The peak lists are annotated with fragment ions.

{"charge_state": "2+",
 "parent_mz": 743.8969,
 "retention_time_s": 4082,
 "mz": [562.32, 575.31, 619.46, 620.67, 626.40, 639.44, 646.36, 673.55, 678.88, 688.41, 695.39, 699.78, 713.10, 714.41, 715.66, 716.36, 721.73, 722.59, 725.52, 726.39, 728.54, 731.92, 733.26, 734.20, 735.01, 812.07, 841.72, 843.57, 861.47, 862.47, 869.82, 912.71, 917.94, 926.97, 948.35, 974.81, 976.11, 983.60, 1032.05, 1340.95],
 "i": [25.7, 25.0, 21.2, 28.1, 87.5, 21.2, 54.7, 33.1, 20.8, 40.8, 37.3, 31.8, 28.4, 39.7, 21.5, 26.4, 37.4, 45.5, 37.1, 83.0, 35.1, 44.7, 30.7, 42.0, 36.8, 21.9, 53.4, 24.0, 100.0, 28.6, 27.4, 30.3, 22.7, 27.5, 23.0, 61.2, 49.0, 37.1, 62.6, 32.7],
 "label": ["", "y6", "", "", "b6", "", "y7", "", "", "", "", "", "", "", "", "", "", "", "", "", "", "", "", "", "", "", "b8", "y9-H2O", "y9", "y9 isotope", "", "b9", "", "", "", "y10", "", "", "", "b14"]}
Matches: {"ALTQVLSQANTGGVQ": "55%"}
Observed mass: 1485.779 Da

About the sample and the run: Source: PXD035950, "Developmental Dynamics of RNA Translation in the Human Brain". Organism of origin: Homo sapiens. Sample conditions: material: neurons. The digest was prepared with trypsin. Precursors were fragmented using CID; instrument: LTQ Orbitrap Velos. Expect fragment mass errors of up to 0.5 m/z.